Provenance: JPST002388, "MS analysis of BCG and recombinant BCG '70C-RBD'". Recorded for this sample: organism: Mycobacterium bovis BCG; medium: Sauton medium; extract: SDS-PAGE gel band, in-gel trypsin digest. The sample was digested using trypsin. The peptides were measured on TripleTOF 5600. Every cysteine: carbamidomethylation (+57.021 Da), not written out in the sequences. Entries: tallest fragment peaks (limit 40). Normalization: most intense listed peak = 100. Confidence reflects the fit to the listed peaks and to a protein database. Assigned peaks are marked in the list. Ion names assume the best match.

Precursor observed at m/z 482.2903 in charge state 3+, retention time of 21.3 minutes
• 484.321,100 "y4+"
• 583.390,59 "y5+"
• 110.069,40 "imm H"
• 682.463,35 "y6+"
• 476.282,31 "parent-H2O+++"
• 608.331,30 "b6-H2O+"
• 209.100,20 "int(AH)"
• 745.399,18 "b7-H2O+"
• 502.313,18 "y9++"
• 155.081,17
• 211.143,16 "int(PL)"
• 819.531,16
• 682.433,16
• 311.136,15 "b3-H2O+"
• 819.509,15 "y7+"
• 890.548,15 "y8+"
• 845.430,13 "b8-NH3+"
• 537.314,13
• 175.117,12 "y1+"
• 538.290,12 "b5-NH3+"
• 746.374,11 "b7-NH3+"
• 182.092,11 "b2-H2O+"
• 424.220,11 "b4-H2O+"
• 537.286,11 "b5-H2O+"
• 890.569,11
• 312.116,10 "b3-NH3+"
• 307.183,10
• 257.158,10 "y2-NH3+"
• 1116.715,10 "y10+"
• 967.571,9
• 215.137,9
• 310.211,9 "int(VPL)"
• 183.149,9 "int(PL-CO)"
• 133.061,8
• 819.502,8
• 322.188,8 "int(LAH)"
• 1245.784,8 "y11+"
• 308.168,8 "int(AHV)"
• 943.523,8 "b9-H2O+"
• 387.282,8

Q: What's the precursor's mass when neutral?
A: From (m/z − 1.00728) × 3 we get 1443.849 Da.

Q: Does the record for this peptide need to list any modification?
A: No reportable modification.

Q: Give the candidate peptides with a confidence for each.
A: QAELLAHVVPLVR
Conf.: high, 99%

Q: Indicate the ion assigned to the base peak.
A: The ion y4+ gives the peak at m/z 484.321; it corresponds to the last 4 residues (PLVR), charge 1+.

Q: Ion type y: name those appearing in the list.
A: y1, y4, y5, y6, y7, y8, y9, y10 and y11.